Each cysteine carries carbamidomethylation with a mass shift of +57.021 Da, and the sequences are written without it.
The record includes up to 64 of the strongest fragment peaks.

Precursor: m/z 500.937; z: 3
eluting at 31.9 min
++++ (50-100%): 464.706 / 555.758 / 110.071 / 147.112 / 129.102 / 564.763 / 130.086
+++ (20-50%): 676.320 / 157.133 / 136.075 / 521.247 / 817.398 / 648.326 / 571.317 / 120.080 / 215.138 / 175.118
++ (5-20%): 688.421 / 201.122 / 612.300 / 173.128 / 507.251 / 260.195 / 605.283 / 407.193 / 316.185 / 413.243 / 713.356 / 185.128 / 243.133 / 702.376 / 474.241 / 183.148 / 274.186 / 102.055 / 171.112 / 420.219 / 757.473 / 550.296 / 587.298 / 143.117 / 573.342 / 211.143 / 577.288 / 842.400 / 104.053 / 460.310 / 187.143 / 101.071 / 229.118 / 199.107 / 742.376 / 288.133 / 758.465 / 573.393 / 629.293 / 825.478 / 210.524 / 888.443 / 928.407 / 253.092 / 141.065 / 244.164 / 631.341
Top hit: RPYGMAHDISLLK
Confidence: confident
Lower-ranked matches: none
PTMs: none
Molecular formula: C67H109N19O18S
From protein: Uncharacterized protein LOC116301615 (LOC116301615, A0A6P8IID2)
Observed mass: 1499.789 Da
Order taken from the database: R1-G4
Fragment matches:
104.053: Imm-M
110.071: Imm-H
129.102: y1-H2O
130.086: y1-NH3
136.075: Imm-Y
147.112: y1
173.128: int IS-CO
187.143: y3++
201.122: int IS
229.118: int DI
253.092: int HD
260.195: y2
407.193: b7++
413.243: y7++
460.310: y4
464.706: b8++
474.241: b4
521.247: b9++
555.758: b10-H2O++
564.763: b10++
573.393: y5
577.288: a5
605.283: b5
612.300: b11-H2O++
648.326: a6
676.320: b6
688.421: y6
825.478: y7
928.407: b8

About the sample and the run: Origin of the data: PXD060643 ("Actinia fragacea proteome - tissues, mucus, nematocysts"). Source organism: Actinia fragacea. The sample: extract: SDT buffer protein extract, trypsin digest. Protease used: trypsin. For these measurements the instrument was Q Exactive HF and fragmentation was done by HCD.